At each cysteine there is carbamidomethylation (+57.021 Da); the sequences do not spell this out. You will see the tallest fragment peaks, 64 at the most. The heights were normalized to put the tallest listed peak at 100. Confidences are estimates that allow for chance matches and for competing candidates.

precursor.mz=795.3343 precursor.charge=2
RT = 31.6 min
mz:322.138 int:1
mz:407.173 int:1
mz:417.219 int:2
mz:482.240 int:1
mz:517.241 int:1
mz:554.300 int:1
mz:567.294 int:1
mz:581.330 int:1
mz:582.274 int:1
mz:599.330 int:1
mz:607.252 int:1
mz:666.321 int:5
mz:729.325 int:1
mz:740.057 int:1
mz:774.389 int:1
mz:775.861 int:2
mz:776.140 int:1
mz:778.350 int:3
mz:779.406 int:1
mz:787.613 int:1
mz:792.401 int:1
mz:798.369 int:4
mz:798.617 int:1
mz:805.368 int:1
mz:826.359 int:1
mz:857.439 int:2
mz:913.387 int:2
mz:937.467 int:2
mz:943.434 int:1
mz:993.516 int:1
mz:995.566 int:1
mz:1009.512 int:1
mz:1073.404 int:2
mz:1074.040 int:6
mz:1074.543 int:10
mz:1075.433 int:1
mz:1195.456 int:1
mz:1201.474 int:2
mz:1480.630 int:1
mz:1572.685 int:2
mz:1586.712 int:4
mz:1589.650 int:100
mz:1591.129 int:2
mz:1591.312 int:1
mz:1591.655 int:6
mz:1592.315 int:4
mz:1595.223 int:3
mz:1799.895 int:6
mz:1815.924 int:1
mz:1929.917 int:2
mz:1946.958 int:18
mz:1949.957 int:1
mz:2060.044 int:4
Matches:
1. PGSFQCSCPSSGYR, probability 90%
Modifications: only the fixed ones
Elemental formula: C65H96N20O23S2
Intensity explained: 50%
Backbone bonds with an ion: 7 of 13
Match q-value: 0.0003
Protein match: Fibulin-1 (FBLN1, P23142)
Position in protein: 502-515
Protein's organism: Homo sapiens
Neutral mass: 1588.654 Da
Peptide ends: one end was not made by the enzyme
Stretches of unproven order: P1-F4, P9-S10, G12-R14
What each peak is:
mz:322.138 int:1 ?
mz:407.173 int:1 ?
mz:417.219 int:2 ?
mz:482.240 int:1 y4
mz:517.241 int:1 b5
mz:554.300 int:1 ?
mz:567.294 int:1 ?
mz:581.330 int:1 ?
mz:582.274 int:1 ?
mz:599.330 int:1 ?
mz:607.252 int:1 ?
mz:666.321 int:5 y6
mz:729.325 int:1 ?
mz:740.057 int:1 ?
mz:774.389 int:1 ?
mz:775.861 int:2 ?
mz:776.140 int:1 ?
mz:778.350 int:3 ?
mz:779.406 int:1 ?
mz:787.613 int:1 ?
mz:792.401 int:1 ?
mz:798.369 int:4 ?
mz:798.617 int:1 ?
mz:805.368 int:1 ?
mz:826.359 int:1 y7
mz:857.439 int:2 ?
mz:913.387 int:2 y8
mz:937.467 int:2 ?
mz:943.434 int:1 ?
mz:993.516 int:1 ?
mz:995.566 int:1 ?
mz:1009.512 int:1 ?
mz:1073.404 int:2 y9
mz:1074.040 int:6 ?
mz:1074.543 int:10 ?
mz:1075.433 int:1 ?
mz:1195.456 int:1 b11
mz:1201.474 int:2 y10
mz:1480.630 int:1 ?
mz:1572.685 int:2 ?
mz:1586.712 int:4 ?
mz:1589.650 int:100 parent
mz:1591.129 int:2 ?
mz:1591.312 int:1 ?
mz:1591.655 int:6 ?
mz:1592.315 int:4 ?
mz:1595.223 int:3 ?
mz:1799.895 int:6 ?
mz:1815.924 int:1 ?
mz:1929.917 int:2 ?
mz:1946.958 int:18 ?
mz:1949.957 int:1 ?
mz:2060.044 int:4 ?

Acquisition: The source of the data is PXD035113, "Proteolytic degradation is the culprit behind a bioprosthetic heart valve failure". Source organism: Homo sapiens. The study asks which factors drive structural valve deterioration of bioprosthetic heart valves fixed with ethylene glycol diglycidyl ether (EGDE) instead of glutaraldehyde. Proteomes of EGDE-treated bioprosthetic valves explanted because of structural valve deterioration were compared with native aortic valves excised for calcific aortic valve disease. The protease used was trypsin. Source instrument: maXis.